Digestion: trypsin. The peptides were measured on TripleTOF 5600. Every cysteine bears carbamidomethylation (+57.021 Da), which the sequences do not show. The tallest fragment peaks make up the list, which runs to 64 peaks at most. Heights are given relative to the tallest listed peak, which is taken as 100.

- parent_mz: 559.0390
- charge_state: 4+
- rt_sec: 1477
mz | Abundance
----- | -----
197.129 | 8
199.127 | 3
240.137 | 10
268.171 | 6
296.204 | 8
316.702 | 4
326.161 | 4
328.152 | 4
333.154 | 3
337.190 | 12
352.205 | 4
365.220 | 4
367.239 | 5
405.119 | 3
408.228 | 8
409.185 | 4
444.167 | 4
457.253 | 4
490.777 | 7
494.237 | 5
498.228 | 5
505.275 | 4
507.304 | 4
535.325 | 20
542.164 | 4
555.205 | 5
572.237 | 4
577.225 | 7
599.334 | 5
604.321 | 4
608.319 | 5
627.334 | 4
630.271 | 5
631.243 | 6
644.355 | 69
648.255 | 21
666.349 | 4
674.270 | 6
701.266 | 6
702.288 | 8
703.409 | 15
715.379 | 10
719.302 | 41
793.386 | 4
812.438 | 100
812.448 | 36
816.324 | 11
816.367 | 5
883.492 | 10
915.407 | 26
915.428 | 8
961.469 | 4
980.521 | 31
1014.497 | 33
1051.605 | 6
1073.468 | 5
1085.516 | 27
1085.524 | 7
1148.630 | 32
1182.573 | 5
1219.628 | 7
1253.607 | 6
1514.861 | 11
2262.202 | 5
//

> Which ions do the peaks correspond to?
197.129 int PV; 240.137 int AAP; 333.154 b3; 337.190 int APAP; 367.239 int APVV; 444.167 int QEDA; 490.777 y10(2+); 505.275 int PAPAPA; 535.325 int PVVAPA; 577.225 b5; 627.334 y6-NH3; 630.271 b6-H2O; 631.243 b6-NH3; 644.355 y6; 648.255 b6; 701.266 b7-H2O; 702.288 b7-NH3; 715.379 y7; 719.302 b7; 812.448 y8; 816.367 b8; 883.492 y9; 915.428 b9; 980.521 y10; 1014.497 b10; 1051.605 y11; 1085.524 b11; 1148.630 y12; 1182.573 b12; 1219.628 y13; 1253.607 b13; 1514.861 y16

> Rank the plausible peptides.
FGQEDAAPVVAPAPAPAPEVATK
Assignment confidence: near certain, 99%

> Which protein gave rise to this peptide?
Outer membrane protein A (ompA, P24017), residues 189 to 211.

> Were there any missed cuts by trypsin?
None.